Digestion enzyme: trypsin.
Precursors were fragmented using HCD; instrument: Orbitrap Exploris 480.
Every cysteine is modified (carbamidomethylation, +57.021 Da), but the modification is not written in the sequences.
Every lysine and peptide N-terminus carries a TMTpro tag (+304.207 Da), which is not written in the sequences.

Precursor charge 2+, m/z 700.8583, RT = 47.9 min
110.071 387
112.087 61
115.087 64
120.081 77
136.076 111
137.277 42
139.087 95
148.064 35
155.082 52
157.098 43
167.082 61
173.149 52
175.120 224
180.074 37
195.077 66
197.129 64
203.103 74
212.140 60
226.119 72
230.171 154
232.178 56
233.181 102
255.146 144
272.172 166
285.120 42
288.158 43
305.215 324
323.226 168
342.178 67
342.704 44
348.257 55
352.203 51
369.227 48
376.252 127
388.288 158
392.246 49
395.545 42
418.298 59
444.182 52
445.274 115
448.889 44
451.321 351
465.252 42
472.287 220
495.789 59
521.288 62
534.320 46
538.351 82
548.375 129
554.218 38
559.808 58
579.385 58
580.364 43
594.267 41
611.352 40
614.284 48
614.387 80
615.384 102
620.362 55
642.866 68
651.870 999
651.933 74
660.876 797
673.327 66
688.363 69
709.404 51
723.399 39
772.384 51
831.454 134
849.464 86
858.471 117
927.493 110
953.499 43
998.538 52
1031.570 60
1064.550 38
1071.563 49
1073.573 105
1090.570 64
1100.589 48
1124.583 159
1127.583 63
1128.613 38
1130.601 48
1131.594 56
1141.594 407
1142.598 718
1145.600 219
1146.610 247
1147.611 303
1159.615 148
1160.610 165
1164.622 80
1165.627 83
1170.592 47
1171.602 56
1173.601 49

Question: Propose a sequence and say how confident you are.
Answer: AS[+79.9663]AVSELSPR
Match confidence: confident

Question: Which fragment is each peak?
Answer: R-NH3 immonium 112.087, y1 175.120, y2-NH3 255.146, y2 272.172, tag ion 305.215, y3-NH3 342.178, a1 348.257, b1 376.252, b2-H3PO4 445.274, y4 472.287, b3 614.284, b4-H3PO4 615.384, parent-H3PO4^2+ 651.870, y6 688.363, b6-H3PO4 831.454, y8 858.471, y9-H3PO4 927.493, b8-H3PO4 1031.570, b9-H3PO4 1128.613